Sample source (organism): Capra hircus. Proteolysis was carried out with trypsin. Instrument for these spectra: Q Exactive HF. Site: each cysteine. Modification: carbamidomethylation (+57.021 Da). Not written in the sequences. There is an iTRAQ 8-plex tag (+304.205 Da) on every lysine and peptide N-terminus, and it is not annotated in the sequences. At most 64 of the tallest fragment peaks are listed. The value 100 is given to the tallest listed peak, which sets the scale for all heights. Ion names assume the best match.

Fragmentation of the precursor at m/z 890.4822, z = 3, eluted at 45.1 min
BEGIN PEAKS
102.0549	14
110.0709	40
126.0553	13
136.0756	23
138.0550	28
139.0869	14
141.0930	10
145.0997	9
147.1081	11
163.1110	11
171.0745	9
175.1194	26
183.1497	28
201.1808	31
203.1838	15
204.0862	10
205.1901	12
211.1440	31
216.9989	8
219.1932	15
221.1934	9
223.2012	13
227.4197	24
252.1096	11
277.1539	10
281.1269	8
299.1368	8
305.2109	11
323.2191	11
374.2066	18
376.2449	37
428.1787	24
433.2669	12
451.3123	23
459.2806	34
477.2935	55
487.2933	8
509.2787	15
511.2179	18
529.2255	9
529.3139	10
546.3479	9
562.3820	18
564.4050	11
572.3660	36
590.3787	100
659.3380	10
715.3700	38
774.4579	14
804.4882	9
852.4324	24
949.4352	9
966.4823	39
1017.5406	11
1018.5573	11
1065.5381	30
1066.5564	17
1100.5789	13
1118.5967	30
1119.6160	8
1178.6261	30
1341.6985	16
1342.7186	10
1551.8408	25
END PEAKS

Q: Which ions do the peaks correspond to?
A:
175.12  y1
529.31  y5
715.37  y7
852.43  y8
966.48  y9
1065.54  y10
1178.63  y11
1341.70  y12
1551.84  y14
376.24  b1
477.29  b2
590.38  b3
774.46  b5
1017.54  b7
1118.60  b8
949.44  y9-NH3
459.28  b2-H2O
572.37  b3-H2O
1100.58  b8-H2O
562.38  a3
183.15  IP-CO internal
211.14  IP internal
252.11  NH internal
277.15  LY internal
299.14  PSN internal
374.21  PLY internal
428.18  PSNE internal
487.29  PLYL internal
529.23  PSNET internal
102.05  imm E
110.07  imm H
136.08  imm Y
305.21  intact tag

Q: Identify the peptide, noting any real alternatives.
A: ATIPSNETPLYLVNHGETGPVR (confidence 99%)